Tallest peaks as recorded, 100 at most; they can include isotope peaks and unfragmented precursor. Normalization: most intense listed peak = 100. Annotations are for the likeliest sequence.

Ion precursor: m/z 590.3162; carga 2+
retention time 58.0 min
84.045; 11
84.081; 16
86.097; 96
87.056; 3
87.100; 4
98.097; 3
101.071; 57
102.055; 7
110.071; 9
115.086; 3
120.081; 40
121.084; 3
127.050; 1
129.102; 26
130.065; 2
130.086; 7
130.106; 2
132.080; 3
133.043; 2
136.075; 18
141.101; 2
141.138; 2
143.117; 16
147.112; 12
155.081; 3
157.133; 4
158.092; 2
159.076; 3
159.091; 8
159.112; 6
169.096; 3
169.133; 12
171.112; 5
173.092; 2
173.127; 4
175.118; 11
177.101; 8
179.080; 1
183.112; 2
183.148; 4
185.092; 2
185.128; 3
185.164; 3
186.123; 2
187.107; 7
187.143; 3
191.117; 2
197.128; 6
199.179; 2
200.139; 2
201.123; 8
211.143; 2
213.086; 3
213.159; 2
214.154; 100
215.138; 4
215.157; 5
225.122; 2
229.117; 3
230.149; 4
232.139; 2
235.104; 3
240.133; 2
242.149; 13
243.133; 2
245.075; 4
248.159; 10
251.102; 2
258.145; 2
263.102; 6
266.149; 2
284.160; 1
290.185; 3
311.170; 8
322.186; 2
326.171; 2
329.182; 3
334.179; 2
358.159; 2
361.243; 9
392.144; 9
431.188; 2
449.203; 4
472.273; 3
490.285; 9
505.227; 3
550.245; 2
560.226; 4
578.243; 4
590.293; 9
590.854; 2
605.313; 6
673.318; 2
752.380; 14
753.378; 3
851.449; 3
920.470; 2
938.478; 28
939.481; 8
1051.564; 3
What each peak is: y1 147.11, y2 248.16, y3 361.24, y4 490.29, y5 605.31, y6 752.38, y7 851.45, y8 938.48, y9 1051.56, b2 242.15, b3 329.18, y1-H2O 129.10, y1-NH3 130.09, y2-H2O 230.15, y4-H2O 472.27, y8-H2O 920.47, b3-H2O 311.17, a1 101.07, a2 214.15, int. SV-CO 159.11, int. SV-H2O 169.10, int. LS-CO 173.13, int. LS-H2O 183.11, int. SV 187.11, int. LT-CO 187.14, int. LT-H2O 197.13, int. LS 201.12, int. LT 215.14, int. EL-H2O 225.12, int. EL 243.13, int. DE 245.08, int. FD 263.10, int. DEL 358.16, int. FDE 392.14, int. SVFD 449.20, int. FDEL 505.23, immonium E-H2O 84.05, immonium K-NH3 84.08, immonium L/I 86.10, immonium E 102.06, immonium F 120.08, immonium L/I isotope 87.10, immonium F isotope 121.08, y1-H2O isotope 130.11, a2 isotope 215.16, y6 isotope 753.38, y8 isotope 939.48
Candidate: (+57.02)-ALSVFDELTK
Reliability: strong
Modified residues: carbamidomethylation on the N-terminus
Mass error: -0.4 ppm
Matched intensity: 74%
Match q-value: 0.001
Protein match: Large ribosomal subunit protein uL2c (rpl2, A0T0I1)
Location: 17-26
Organism: Phaeodactylum tricornutum
Neutral mass: 1178.618 Da
Residues the ladder does not order: none

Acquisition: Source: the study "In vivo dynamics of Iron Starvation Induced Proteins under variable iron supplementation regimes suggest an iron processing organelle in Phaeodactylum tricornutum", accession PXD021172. Material from Phaeodactylum tricornutum was analysed. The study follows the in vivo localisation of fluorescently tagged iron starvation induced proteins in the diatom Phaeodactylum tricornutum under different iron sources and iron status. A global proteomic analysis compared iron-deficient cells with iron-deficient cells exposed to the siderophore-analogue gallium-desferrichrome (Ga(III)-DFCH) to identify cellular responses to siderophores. Recorded for this sample: material: cells. The enzyme used for digestion was trypsin. Which instrument? Q Exactive Plus.